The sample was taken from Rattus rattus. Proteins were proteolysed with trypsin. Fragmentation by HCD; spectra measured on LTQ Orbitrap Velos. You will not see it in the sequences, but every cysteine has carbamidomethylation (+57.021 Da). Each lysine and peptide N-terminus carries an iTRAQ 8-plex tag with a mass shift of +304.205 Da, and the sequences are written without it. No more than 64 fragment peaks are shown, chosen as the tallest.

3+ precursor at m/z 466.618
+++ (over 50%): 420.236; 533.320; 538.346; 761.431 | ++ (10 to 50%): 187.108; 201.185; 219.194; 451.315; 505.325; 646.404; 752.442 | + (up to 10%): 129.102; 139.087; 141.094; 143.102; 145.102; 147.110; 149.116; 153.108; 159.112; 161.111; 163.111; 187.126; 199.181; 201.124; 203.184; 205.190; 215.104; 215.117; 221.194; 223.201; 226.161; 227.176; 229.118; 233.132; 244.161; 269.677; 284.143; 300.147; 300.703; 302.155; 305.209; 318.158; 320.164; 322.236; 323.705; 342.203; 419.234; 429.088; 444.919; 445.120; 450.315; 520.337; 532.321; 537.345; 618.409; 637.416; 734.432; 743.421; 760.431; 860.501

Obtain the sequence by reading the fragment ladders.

Precursor neutral mass is 1396.832 Da (m/z 466.618, charge state 3+).

y-ion series, C-terminus onward, starting at 19.018 (water plus a proton):
y1 451.315: +432.297 = K(+304.21)
y2 538.346: +87.031 = S
y3 637.416: +99.070 = V
y4 752.442: +115.026 = D
How far from the last y ion to MH+? 645.40 = an unresolved gap

With a proton (1.007) as the starting point, the b ladder from the N-terminus reads:
b1 420.236: +419.229 = D with the terminal +304.21
b2 533.320: +113.084 = L/I
b3 646.404: +113.084 = L/I
b4 761.431: +115.027 = D
b5 860.501: +99.070 = V
Step from the final b ion to the whole peptide (MH+ - H2O): 519.33 = a gap consistent with K(+304.21) + S

The matched peptide is DLLDVSK, calculated mass 1396.839 Da. Telling L from I takes more than these masses.

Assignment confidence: very strong, 99%
Ions assigned: 159.112: int. VS-CO; 187.108: int. VS; 199.181: int. LL-CO; 201.124: int. LD-CO; 215.104: int. DV; 226.161: y1++; 227.176: int. LL; 229.118: int. LD; 269.677: y2++; 305.209: cleaved tag; 342.203: int. LLD; 420.236: b1; 451.315: y1; 505.325: a2; 520.337: y2-H2O; 533.320: b2; 538.346: y2; 618.409: a3; 637.416: y3; 646.404: b3; 734.432: y4-H2O; 743.421: b4-H2O; 752.442: y4; 761.431: b4; 860.501: b5